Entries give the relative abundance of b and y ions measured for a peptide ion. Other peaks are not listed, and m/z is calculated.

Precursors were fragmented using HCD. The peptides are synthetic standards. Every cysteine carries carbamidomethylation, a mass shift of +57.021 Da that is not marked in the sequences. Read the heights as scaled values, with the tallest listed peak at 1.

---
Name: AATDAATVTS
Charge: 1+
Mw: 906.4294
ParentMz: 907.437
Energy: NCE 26
m_z: [143.081, 207.098, 244.129, 306.166, 359.156, 407.214, 430.193, 478.251, 501.230, 549.288, 602.278, 664.315, 701.346, 765.362, 802.394]
abundance: [0.03, 0.14, 0.09, 0.03, 0.51, 0.09, 0.81, 0.11, 1.00, 0.05, 0.84, 0.01, 0.53, 0.02, 0.24]
annotation: ["b2", "y2", "b3", "y3", "b4", "y4", "b5", "y5", "b6", "y6", "b7", "y7", "b8", "y8", "b9"]

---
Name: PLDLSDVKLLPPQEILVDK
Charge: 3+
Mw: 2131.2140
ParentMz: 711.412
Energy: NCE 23
m_z: [147.113, 211.144, 262.140, 326.171, 361.208, 434.742, 439.255, 491.284, 519.795, 526.287, 547.826, 576.337, 596.353, 641.314, 644.879, 696.927, 716.419, 740.383, 746.461, 773.430, 803.974, 829.972, 847.490, 868.477, 904.032, 941.530, 961.546, 981.562, 1018.088, 1038.583, 1094.646, 1151.667]
abundance: [0.05, 0.19, 0.04, 0.12, 0.02, 0.02, 0.09, 0.23, 1.00, 0.04, 0.45, 0.04, 0.08, 0.13, 0.02, 0.04, 0.02, 0.12, 0.16, 0.03, 0.04, 0.04, 0.14, 0.04, 0.07, 0.11, 0.41, 0.08, 0.06, 0.51, 0.26, 0.03]
annotation: ["y1", "b2", "y2", "b3", "y3", "b8 2+", "b4", "b9 2+", "y9 2+", "b5", "b10 2+", "y10 2+", "b11 2+", "b6", "b12 2+", "y12 2+", "y6", "b7", "y13 2+", "b14 2+", "y14 2+", "b15 2+", "y15 2+", "b8", "y16 2+", "y8", "y17 2+", "b9", "y18 2+", "y9", "b10", "y10"]

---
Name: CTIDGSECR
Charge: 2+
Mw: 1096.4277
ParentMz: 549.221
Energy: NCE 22
m_z: [175.119, 335.150, 418.682, 464.192, 490.197, 547.218, 551.224, 608.246, 634.250, 763.293]
abundance: [0.07, 0.16, 0.11, 0.22, 0.23, 0.05, 0.24, 1.00, 0.02, 0.03]
annotation: ["y1", "y2", "y7 2+", "y3", "b4", "b5", "y4", "y5", "b6", "b7"]

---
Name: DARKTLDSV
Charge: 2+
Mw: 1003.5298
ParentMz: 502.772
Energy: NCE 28
m_z: [118.086, 187.071, 205.118, 320.145, 343.172, 400.717, 444.233, 445.259, 471.267, 572.315, 662.372, 685.399, 800.426, 887.458]
abundance: [0.09, 0.03, 0.40, 0.04, 0.04, 0.62, 0.54, 1.00, 0.11, 0.10, 0.03, 0.39, 0.50, 0.10]
annotation: ["y1", "b2", "y2", "y3", "b3", "b7 2+", "b8 2+", "y8 2+", "b4", "b5", "y6", "b6", "b7", "b8"]

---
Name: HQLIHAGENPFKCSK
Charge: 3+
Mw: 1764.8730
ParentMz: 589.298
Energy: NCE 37
m_z: [147.113, 234.145, 266.125, 315.180, 379.209, 383.699, 394.175, 443.730, 492.293, 500.752, 522.270, 549.278, 629.352, 669.339, 694.343, 766.392, 880.435, 1000.496, 1066.499, 1137.536, 1387.679]
abundance: [0.58, 0.27, 0.61, 0.86, 0.77, 0.12, 0.68, 0.17, 1.00, 0.52, 0.38, 0.10, 0.14, 0.13, 0.09, 0.68, 0.13, 0.12, 0.13, 0.16, 0.10]
annotation: ["y1", "y2", "b2", "b5 2+", "b3", "y6 2+", "y3", "b8 2+", "b4", "b9 2+", "y4", "b10 2+", "b5", "y5", "y12 2+", "y6", "y7", "b9", "y9", "y10", "y12"]

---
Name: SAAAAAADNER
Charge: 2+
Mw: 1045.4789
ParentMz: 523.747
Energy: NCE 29
m_z: [159.076, 175.119, 230.114, 301.151, 372.188, 418.204, 533.231, 604.269, 675.306, 746.343, 817.380, 888.417]
abundance: [0.49, 0.47, 0.69, 0.21, 0.17, 0.06, 0.23, 0.63, 0.90, 1.00, 0.55, 0.37]
annotation: ["b2", "y1", "b3", "b4", "b5", "y3", "y4", "y5", "y6", "y7", "y8", "y9"]